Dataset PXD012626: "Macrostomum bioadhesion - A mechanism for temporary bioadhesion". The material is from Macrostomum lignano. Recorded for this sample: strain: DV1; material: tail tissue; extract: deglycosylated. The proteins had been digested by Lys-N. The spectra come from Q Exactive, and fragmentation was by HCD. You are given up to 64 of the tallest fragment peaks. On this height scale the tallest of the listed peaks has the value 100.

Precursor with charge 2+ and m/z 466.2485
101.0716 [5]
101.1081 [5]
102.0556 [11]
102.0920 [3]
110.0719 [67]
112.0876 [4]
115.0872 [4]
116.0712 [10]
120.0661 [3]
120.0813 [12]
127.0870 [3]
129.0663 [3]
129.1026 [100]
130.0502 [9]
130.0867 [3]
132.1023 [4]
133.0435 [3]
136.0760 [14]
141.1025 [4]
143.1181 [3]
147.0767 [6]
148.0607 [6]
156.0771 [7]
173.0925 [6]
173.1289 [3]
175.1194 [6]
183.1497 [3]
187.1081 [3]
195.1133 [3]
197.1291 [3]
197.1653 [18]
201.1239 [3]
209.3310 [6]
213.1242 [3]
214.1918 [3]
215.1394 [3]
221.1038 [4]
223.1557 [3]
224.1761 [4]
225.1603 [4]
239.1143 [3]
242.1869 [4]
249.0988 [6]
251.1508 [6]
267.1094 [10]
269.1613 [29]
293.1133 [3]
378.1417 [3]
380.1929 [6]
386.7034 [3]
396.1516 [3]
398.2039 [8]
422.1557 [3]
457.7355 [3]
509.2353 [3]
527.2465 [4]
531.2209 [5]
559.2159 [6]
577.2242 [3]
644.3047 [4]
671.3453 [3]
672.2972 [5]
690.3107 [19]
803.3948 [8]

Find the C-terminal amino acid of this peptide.
It is leucine or isoleucine (L/I).

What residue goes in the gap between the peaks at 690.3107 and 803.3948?
Gap: 113.0841 | Match: leucine or isoleucine (L/I) | Residue mass: 113.0841

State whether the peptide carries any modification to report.
No, none.

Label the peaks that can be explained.
132.1023: y1
269.1613: y2
398.2039: y3
527.2465: y4
690.3107: y5
803.3948: y6
242.1869: b2
251.1508: y2-H2O
380.1929: y3-H2O
509.2353: y4-H2O
672.2972: y5-H2O
224.1761: b2-H2O
225.1603: b2-NH3
101.1081: a1
214.1918: a2
457.7355: parent-NH3++
378.1417: int. EEH-H2O
396.1516: int. EEH
422.1557: int. YEE
559.2159: int. YEEH
102.0556: immonium E
110.0719: immonium H
136.0760: immonium Y

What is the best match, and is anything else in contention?
KIYEEHL
ID confidence: near certain, 99%

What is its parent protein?
Enhancer of rudimentary homolog (BOX15_Mlig020084g1, A0A267F8W9), residues 21 to 27.

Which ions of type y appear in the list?
y1, y2, y3, y4, y5 and y6.

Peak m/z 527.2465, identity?
The signal at m/z 527.2465 corresponds to y4, namely the last 4 residues (EEHL), charge 1+.

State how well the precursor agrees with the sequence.
Expected m/z 466.2478; deviation +1.5 ppm.